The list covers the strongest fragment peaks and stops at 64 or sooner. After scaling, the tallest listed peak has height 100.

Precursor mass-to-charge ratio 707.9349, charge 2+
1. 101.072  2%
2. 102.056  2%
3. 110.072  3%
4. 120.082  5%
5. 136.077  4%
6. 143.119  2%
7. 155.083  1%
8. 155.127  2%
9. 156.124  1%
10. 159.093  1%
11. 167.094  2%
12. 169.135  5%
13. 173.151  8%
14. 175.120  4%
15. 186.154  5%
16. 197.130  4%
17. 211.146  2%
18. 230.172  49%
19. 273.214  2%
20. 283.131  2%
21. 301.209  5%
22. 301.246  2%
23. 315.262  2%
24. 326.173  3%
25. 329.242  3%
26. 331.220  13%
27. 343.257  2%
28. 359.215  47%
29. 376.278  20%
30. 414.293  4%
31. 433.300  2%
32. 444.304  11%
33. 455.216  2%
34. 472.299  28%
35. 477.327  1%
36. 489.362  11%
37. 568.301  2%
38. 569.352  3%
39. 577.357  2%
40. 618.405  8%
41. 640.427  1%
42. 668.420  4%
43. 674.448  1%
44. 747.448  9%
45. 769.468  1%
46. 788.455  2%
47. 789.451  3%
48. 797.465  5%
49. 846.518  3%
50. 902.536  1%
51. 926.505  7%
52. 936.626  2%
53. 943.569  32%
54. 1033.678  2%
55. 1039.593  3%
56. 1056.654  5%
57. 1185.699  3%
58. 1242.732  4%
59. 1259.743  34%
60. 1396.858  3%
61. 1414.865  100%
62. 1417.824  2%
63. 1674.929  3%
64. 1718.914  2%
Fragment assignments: y1 = 376.28, y2 = 489.36, y3 = 618.41, y4 = 747.45, y5 = 846.52, y6 = 943.57, y7 = 1056.65, b1 = 359.22, b2 = 472.30, b3 = 569.35, b4 = 668.42, b5 = 797.47, b6 = 926.51, b7 = 1039.59, a1 = 331.22, a2 = 444.30, a4 = 640.43, a5 = 769.47, precursor = 1414.87, internal PV-CO = 169.14, internal PV = 197.13, internal LP = 211.15, internal PVE = 326.17, internal PVEE = 455.22, internal PVEEL = 568.30, Imm-E = 102.06, whole tag = 230.17
Assignment: [TMT6plex]-ELPVEELK[TMT6plex]
Confidence: 99%
Monoisotopic mass: 1413.8485 Da
Explained intensity: 75%
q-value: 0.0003
Protein's organism: Cupriavidus necator

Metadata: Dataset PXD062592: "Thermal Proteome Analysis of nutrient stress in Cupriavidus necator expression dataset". Source species: Cupriavidus necator H16. The sample: strain: H16; material: cells. The enzyme used for digestion was trypsin. Measured on Q Exactive. The software merged each recognised isotope cluster into one peak at charge 1.